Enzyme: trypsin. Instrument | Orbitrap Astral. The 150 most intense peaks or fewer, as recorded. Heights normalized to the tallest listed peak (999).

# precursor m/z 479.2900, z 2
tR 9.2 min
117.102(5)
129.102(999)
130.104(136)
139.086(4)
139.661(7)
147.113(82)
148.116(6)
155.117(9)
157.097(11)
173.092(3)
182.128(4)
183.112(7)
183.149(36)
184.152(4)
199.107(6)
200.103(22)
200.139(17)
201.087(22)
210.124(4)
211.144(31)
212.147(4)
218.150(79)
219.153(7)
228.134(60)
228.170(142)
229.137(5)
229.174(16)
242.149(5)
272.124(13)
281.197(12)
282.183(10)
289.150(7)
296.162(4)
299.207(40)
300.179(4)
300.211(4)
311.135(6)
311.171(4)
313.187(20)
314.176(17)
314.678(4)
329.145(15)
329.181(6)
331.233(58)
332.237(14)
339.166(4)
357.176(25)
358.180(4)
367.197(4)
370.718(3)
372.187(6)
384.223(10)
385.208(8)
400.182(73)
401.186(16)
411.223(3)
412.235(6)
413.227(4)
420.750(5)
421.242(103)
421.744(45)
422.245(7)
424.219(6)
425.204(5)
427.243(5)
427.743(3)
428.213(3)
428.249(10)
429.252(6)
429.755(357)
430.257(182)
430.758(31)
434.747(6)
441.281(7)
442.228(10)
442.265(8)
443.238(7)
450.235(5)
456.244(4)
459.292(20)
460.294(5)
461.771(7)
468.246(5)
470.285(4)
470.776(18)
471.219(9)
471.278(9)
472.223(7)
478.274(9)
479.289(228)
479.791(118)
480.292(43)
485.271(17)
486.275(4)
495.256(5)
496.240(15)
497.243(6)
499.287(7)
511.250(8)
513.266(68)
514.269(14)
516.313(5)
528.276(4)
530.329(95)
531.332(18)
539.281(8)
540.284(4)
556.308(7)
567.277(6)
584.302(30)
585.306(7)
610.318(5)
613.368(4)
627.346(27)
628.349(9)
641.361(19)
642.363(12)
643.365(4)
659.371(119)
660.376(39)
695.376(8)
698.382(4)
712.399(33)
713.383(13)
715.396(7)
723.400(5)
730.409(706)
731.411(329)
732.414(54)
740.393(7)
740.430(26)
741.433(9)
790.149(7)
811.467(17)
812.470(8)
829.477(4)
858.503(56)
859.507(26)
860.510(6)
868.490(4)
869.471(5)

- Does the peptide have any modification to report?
  Nope.

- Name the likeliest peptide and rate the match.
  VKAEAQIAK
How sure: almost certain, 99%
Alternative assignments: n/a

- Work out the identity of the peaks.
  129.102: y1-H2O | 730.409: y7 | 429.755: y8²⁺ | 731.411: y7 M+1 | 479.289: prec²⁺ | 430.257: y8²⁺ M+1 | 228.170: b2 | 130.104: y1-H2O M+1 | 659.371: y6 | 479.791: prec²⁺ M+1 | 421.242: y8-NH3²⁺ | 530.329: y5 | 147.113: y1 | 218.150: y2 | 400.182: internal-AEAQ | 331.233: y3 | 858.503: y8 | 732.414: y7 M+2 | 421.744: y8-NH3²⁺ M+1 | 480.292: prec²⁺ M+2 | 299.207: b3 | 660.376: y6 M+1 | 712.399: y7-H2O | 211.144: b2-NH3 | 430.758: y8²⁺ M+2 | 627.346: b6 | 859.507: y8 M+1 | 740.430: b7 | 201.087: internal-AE | 200.103: internal-AQ | 313.187: internal-AQI | 459.292: y4 | 641.361: y6-H2O | 531.332: y5 M+1 | 470.776: prec-NH3²⁺ | 811.467: b8 | 200.139: y2-H2O | 314.176: b6²⁺ | 229.174: b2 M+1 | 401.186: internal-AEAQ M+1 | 329.145: internal-EAQ | 332.237: y3 M+1 | 272.124: internal-AEA | 713.383: y7-NH3 | 642.363: y6-H2O M+1 | 281.197: b3-H2O | 384.223: internal-AQIA | 428.249: b4 | 442.228: internal-EAQI | 282.183: b3-NH3 | 741.433: b7 M+1 | 628.349: b6 M+1 | 471.278: prec-NH3²⁺ M+1 | 442.265: y4-NH3 | 812.470: b8 M+1 | 441.281: y4-H2O | 499.287: b5 | 219.153: y2 M+1 | 422.245: y8-NH3²⁺ M+2 | 311.135: internal-EAQ-H2O | 860.510: y8 M+2 | 329.181: internal-KAE | 148.116: y1 M+1 | 429.252: b4 M+1 | 242.149: internal-QI | 420.750: y8-H2O²⁺ | 610.318: b6-NH3 | 723.400: b7-NH3 | 460.294: y4 M+1 | 212.147: b2-NH3 M+1 | 311.171: internal-KAE-H2O | 300.211: b3 M+1 | 314.678: b6²⁺ M+1 | 643.365: y6-H2O M+2 | 470.285: prec-H2O²⁺ | 173.092: internal-AE-CO | 411.223: b4-NH3 | 370.718: b7²⁺

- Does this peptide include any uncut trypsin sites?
  1 skipped, after K2.

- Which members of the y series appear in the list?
  y1, y2, y3, y4, y5, y6, y7 and y8.

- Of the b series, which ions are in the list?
  b2, b3, b4, b5, b6, b7 and b8.

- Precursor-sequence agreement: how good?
  The deviation from the calculated m/z of 479.2900 is 0.0 ppm.